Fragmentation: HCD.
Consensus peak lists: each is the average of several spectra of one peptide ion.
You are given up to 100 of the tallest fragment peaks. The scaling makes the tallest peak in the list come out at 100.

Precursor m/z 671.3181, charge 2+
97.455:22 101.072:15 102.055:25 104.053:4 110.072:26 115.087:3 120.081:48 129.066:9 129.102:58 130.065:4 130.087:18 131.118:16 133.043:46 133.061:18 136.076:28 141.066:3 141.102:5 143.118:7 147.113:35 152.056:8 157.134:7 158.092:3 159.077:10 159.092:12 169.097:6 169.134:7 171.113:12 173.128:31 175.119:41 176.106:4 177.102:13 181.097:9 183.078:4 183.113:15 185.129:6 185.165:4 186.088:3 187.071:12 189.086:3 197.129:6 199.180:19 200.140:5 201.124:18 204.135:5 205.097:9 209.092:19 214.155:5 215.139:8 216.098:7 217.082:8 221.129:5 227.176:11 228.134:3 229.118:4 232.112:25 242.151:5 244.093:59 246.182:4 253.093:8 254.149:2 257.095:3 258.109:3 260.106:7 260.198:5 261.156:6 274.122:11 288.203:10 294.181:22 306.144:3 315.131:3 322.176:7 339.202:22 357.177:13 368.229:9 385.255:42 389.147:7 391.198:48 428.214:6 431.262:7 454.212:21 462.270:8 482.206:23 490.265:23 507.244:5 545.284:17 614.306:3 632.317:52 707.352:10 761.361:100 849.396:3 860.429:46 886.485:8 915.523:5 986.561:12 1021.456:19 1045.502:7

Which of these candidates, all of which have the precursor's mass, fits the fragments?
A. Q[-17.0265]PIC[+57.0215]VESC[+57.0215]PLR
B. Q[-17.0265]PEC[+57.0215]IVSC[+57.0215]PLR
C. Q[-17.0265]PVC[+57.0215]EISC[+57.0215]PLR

Final answer: A, Q[-17.0265]PIC[+57.0215]VESC[+57.0215]PLR.

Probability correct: 99%
Ion assignments:
102.055 imm(E)
133.043 imm(C(cam))
158.092 y1-NH3+
175.119 y1+
181.097 a2+
209.092 b2+
288.203 y2+
294.181 a3+
322.176 b3+
368.229 y3-NH3+
385.255 y3+
389.147 int C[+57.0215]VE
454.212 a4+
482.206 b4+
545.284 y4+
614.306 y5-H2O+
632.317 y5+
761.361 y6+
860.429 y7+